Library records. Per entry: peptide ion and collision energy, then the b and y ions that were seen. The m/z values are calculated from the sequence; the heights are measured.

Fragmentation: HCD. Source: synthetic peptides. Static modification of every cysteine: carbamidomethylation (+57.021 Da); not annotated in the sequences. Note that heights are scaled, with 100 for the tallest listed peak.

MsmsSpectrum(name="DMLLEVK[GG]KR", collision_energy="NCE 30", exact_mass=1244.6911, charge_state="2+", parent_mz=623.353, m_z=np.array([175.119,247.075,303.214,360.159,387.235,443.777,473.243,500.319,545.352,644.420,773.463,886.547,999.631]), abundance=np.array([20.0,78.0,8.0,50.0,6.0,36.0,11.0,61.0,24.0,51.0,100.0,98.0,35.0]), ion=["y1","b2","y2","b3","y5++","y6++","b4","y7++","y3","y4","y5","y6","y7"])

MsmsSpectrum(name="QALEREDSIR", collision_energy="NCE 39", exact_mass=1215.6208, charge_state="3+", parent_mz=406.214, m_z=np.array([175.119,200.103,288.203,299.669,364.190,375.235,388.206,452.728,490.262,509.270,544.788,619.305]), abundance=np.array([100.0,2.0,14.0,1.0,2.0,81.0,43.0,54.0,27.0,43.0,15.0,26.0]), ion=["y1","b2","y2","b5++","b6++","y3","y6++","y7++","y4","y8++","y9++","y5"])

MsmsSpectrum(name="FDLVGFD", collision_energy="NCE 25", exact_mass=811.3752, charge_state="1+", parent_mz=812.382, m_z=np.array([263.103,281.113,338.135,376.187,437.203,475.255,532.277,550.287,679.345]), abundance=np.array([4.0,13.0,8.0,100.0,38.0,76.0,40.0,13.0,57.0]), ion=["b2","y2","y3","b3","y4","b4","b5","y5","b6"])

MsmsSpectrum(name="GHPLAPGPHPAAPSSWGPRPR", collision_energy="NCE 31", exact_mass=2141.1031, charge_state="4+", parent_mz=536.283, m_z=np.array([175.119,195.088,272.172,292.140,364.198,405.224,426.895,432.727,472.581,476.262,504.932,516.772,520.275,523.939,555.794,556.290,573.314,579.969,591.312,617.664,630.336,639.839,644.333,650.015,708.368,727.389,756.895,785.405,833.932,864.448,869.450,925.992]), abundance=np.array([8.1,100.0,31.4,2.3,2.3,1.2,8.1,4.7,2.3,3.5,2.3,1.2,11.6,5.8,8.1,87.2,1.2,37.2,8.1,5.8,5.8,55.8,3.5,67.4,3.5,2.3,5.8,4.7,30.2,2.3,10.5,3.5]), ion=["y1","b2","y2","b3","b8++","b4","y12+++","b9++","y13+++","b5","y14+++","b11++","y9++","y15+++","y10++","y16+++","b6","y17+++","y11++","y18+++","b7","y12++","b14++","y19+++","y13++","b8","y14++","y15++","y16++","b9","y17++","y18++"])

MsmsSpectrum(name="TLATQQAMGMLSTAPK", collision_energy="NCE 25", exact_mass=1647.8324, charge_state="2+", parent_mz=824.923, m_z=np.array([215.139,244.166,286.176,315.203,387.224,416.250,503.282,515.282,616.366,631.815,643.341,682.339,714.378,717.858,747.407,804.428,845.419,935.469,1006.506,1134.565,1146.565,1262.623,1363.671,1434.708]), abundance=np.array([39.3,50.0,32.2,28.6,17.9,10.7,39.3,14.3,17.9,14.3,25.0,28.6,25.0,35.7,10.7,82.1,10.7,64.3,100.0,85.7,3.6,35.7,21.4,25.0]), ion=["b2","y2","b3","y3","b4","y4","y5","b5","y6","y12++","b6","y13++","b7","y14++","y7","y8","b8","y9","y10","y11","b11","y12","y13","y14"])

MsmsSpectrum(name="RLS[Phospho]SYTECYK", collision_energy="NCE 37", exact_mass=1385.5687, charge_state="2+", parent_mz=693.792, m_z=np.array([147.113,270.192,310.176,394.671,470.207,524.223,599.249,687.286,700.297,788.334,863.360,917.376,950.392,1077.407]), abundance=np.array([100.0,41.0,95.0,5.0,63.0,3.0,11.0,12.0,13.0,5.0,3.0,17.0,8.0,7.0]), ion=["y1","b2","y2","b6++","y3","b4","y4","b5","y5","b6","y6","b7","y7","b8"])

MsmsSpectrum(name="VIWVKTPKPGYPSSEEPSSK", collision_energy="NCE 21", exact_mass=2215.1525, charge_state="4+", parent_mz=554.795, m_z=np.array([147.113,209.618,213.160,234.145,274.140,321.177,338.661,382.177,399.239,418.230,423.917,456.268,474.219,485.278,497.244,498.307,547.272,557.303,600.317,606.648,626.402,635.371,668.674,676.315,706.369,727.414,763.347,770.930,835.451,850.379,899.972]), abundance=np.array([4.0,35.0,62.0,5.0,3.0,5.0,7.0,37.0,16.0,100.0,3.0,22.0,44.0,28.0,8.0,13.0,55.0,7.0,6.0,2.0,3.0,50.0,42.0,42.0,11.0,41.0,82.0,17.0,37.0,23.0,11.0]), ion=["y1","y4++","b2","y2","y5++","y3","y6++","y7++","b3","y4","b11+++","b12+++","y9++","b13+++","y14+++","b4","y5","b15+++","b16+++","y17+++","b5","b11++","y18+++","y6","y19+++","b13++","y7","b14++","b15++","y8","b16++"])

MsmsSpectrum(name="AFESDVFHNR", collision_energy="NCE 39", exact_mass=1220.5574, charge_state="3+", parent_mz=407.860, m_z=np.array([175.119,213.614,219.113,287.148,289.162,336.682,394.196,426.221,437.712,573.289,672.358,787.385,874.417]), abundance=np.array([49.0,29.0,8.0,19.0,46.0,5.0,3.0,80.0,5.0,100.0,39.0,17.0,17.0]), ion=["y1","y3++","b2","y4++","y2","y5++","y6++","y3","y7++","y4","y5","y6","y7"])

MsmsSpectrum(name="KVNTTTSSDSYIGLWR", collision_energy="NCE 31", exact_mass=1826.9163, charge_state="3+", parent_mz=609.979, m_z=np.array([175.119,322.698,342.214,361.198,443.261,474.282,511.243,531.304,544.309,644.388,732.389,807.451,819.421,894.483,934.448,1009.510,1021.480,1096.542,1184.543]), abundance=np.array([6.0,5.0,2.0,10.0,2.0,9.0,4.0,100.0,3.0,53.0,5.0,14.0,3.0,9.0,10.0,6.0,17.0,2.0,15.0]), ion=["y1","y5++","b3","y2","b4","y3","b10++","y4","b5","y5","b7","y6","b8","y7","b9","y8","b10","y9","b11"])

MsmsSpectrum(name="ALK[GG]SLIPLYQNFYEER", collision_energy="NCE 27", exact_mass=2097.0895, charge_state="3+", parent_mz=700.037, m_z=np.array([185.128,304.162,419.263,427.266,433.204,493.222,557.337,574.754,596.267,627.382,679.822,736.364,740.466,743.336,837.519,857.379,950.603,957.491,985.437,1113.667,1148.501,1261.585,1358.638]), abundance=np.array([5.0,10.0,20.0,9.0,10.0,3.0,8.0,8.0,32.0,25.0,96.0,4.0,100.0,28.0,6.0,56.0,39.0,4.0,43.0,11.0,43.0,6.0,16.0]), ion=["b2","y2","b7++","b3","y3","y7++","b9++","y8++","y4","b5","y10++","y11++","b6","y5","b7","y6","b8","y14++","y7","b9","y8","y9","y10"])

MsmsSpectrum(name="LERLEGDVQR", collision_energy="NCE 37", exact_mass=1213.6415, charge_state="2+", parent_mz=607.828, m_z=np.array([175.119,243.134,303.178,399.235,402.246,407.209,486.765,512.319,517.273,551.286,574.294,641.362,698.383,703.337,813.410,816.421,912.479,1040.537]), abundance=np.array([42.0,13.0,4.0,15.0,64.0,5.0,24.0,3.0,2.0,4.0,23.0,11.0,3.0,21.0,100.0,29.0,16.0,12.0]), ion=["y1","b2","y2","b3","y3","b7++","y8++","b4","y4","y9++","y5","b5","b6","y6","b7","y7","b8","b9"])

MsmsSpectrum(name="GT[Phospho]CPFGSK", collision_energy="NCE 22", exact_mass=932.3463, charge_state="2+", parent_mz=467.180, m_z=np.array([147.113,234.145,239.043,291.166,348.163,399.073,438.235,535.287,695.318]), abundance=np.array([9.0,5.0,13.0,21.0,21.0,4.0,7.0,100.0,51.0]), ion=["y1","y2","b2","y3","y6++","b3","y4","y5","y6"])